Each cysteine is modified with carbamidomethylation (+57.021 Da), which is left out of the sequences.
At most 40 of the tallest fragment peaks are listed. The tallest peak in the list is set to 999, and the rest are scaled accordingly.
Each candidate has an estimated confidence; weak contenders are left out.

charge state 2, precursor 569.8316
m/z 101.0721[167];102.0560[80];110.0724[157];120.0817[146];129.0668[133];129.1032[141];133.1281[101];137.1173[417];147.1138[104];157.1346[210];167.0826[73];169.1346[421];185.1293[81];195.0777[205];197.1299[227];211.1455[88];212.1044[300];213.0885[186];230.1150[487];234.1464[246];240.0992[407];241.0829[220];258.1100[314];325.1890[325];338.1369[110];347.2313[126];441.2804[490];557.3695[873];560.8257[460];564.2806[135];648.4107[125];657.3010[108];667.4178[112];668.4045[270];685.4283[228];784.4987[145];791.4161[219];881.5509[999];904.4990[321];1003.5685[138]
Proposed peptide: QEPVQPLLSK
Certainty: near certain, 99%
Precursor mass error: +8.1 ppm; Intensity explained: 72%; Bond coverage: 7 of 9; Taxon: Homo sapiens; Neutral mass: 1137.649 Da; Residues the ladder does not order: Q1-E2, P6-L7
Ion assignments:
  881.5509 y8
  557.3695 y5
  441.2804 y8++
  230.1150 a2
  560.8257 parent-H2O++
  169.1346 int PV-CO
  240.0992 b2-H2O
  325.1890 int PVQ
  258.1100 b2
  668.4045 y6-NH3
  234.1464 y2
  685.4283 y6
  197.1299 int PV
  241.0829 b2-NH3
  101.0721 a1
  784.4987 y7
  129.1032 y1-H2O
  564.2806 b5-H2O
  347.2313 y3
  648.4107 int PVQPLL
  667.4178 y6-H2O
  338.1369 b3-NH3
  147.1138 y1
  211.1455 int PL
  102.0560 imm(E)

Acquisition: The analysed material came from Homo sapiens. Conditions of this sample: extract: whole proteome; method: triplex SILAC (light/medium/heavy), basic reversed-phase fractionation, Q Exactive; silac mix: light DMSO, medium lenalidomide 1 uM, heavy lenalidomide 10 uM; fraction: 17. Proteolysis: trypsin. The fragments were produced by HCD.